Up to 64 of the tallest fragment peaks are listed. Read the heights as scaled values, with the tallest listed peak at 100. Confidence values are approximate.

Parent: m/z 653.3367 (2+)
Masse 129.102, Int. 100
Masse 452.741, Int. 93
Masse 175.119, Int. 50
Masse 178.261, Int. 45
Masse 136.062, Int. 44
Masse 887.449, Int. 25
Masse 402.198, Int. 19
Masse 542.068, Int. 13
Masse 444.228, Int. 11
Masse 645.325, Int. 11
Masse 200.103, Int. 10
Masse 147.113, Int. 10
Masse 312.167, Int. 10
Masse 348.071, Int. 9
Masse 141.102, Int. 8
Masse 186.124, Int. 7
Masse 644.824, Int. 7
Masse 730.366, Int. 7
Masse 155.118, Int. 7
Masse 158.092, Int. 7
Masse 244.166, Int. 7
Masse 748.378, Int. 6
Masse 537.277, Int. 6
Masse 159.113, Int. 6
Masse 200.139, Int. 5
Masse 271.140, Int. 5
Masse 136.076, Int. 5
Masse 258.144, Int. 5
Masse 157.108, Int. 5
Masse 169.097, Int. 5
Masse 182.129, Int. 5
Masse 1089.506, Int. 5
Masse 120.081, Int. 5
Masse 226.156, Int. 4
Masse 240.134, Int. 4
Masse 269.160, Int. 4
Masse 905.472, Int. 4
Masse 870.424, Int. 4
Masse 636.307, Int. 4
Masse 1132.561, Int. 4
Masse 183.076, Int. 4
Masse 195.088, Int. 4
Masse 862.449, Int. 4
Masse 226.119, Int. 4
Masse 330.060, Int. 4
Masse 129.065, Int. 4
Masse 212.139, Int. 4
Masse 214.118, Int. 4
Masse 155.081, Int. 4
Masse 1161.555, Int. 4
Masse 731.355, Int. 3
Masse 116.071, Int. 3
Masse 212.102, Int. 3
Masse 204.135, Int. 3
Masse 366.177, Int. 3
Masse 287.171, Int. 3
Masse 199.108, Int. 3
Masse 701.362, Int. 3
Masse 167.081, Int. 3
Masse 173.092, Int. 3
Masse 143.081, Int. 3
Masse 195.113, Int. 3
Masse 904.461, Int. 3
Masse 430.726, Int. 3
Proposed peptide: KASDPNRFTNR, confident
Mods: none | Monoisotopic mass: 1304.6585 Da | Bonds covered: 5 of 10 | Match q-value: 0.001 | Protein's organism: Homo sapiens | Order taken from the database: K1-A2, P5-R7, F8-N10
What each peak is:
mz,ion
120.081,immonium F
157.108,y1-H2O
158.092,y1-NH3
175.119,y1
182.129,b2-H2O
200.139,b2
269.160,b3-H2O
287.171,b3
402.198,b4
444.228,y7-NH3++
452.741,y7++
537.277,y4
644.824,prec-NH3++
645.325,prec-NH3++ iso1
730.366,int PNRFTN
887.449,y7-NH3
1089.506,y9-NH3

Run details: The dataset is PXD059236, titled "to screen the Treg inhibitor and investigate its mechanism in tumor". Sample species: Homo sapiens. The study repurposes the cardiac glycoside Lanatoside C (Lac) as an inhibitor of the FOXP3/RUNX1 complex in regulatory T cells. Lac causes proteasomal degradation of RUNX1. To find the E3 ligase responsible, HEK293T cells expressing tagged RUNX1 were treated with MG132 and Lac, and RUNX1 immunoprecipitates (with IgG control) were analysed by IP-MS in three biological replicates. Recorded for this sample: strain: HEK293T expressing RUNX1-Clu-Myc; genotype: overexpression of RUNX1-Clu-Myc; treatment: MG132 then Lanatoside C; dose: MG132 5 µM; time: MG132 1 h, then Lanatoside C 6 h. Proteins were digested with trypsin. Fragmentation: HCD; instrument: Orbitrap Fusion Lumos.